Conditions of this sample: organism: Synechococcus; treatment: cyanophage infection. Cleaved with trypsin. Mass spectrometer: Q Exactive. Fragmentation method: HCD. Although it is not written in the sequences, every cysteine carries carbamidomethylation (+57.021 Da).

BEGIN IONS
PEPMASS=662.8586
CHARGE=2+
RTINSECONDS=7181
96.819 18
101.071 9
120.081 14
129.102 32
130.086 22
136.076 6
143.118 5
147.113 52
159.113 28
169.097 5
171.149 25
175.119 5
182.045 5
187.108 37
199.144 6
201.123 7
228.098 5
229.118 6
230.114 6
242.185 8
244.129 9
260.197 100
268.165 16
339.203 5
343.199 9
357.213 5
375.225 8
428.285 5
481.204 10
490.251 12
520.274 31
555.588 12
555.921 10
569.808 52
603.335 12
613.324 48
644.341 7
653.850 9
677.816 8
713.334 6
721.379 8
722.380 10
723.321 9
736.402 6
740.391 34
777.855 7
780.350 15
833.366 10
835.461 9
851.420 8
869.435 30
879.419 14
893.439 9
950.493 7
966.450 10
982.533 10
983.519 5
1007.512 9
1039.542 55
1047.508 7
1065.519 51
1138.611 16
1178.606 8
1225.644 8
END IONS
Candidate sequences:
* VSVGLEHIDDIK (very strong, 99%)
Mods: none
Calculated monoisotopic mass: 1323.7034 Da
Precursor mass error: -0.6 ppm
Matched intensity: 74%
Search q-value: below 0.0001
Neutral mass: 1323.703 Da
Order taken from the database: none
Interpreted peaks: {"147.113": "y1 +K", "260.197": "y2 +I", "375.225": "y3 +D", "490.251": "y4 +D", "603.335": "y5 +I", "740.391": "y6 +H", "869.435": "y7 +E", "1039.542": "y9 +GL", "520.274": "y9²⁺", "1138.611": "y10 +V", "569.808": "y10²⁺", "1225.644": "y11 +S", "613.324": "y11²⁺", "187.108": "b2 +VS", "343.199": "b4 +VG", "722.380": "b7 +LEH", "835.461": "b8 +I", "950.493": "b9 +D", "1065.519": "b10 +D", "1178.606": "b11 +I", "129.102": "y1-H2O", "130.086": "y1-NH3", "242.185": "y2-H2O", "357.213": "y3-H2O", "851.420": "y7-H2O", "169.097": "b2-H2O", "268.165": "b3-H2O", "1047.508": "b10-H2O", "159.113": "a2", "653.850": "precursor-H2O²⁺", "201.123": "internal ID-CO", "229.118": "internal ID", "244.129": "internal SVG", "481.204": "internal HIDD"}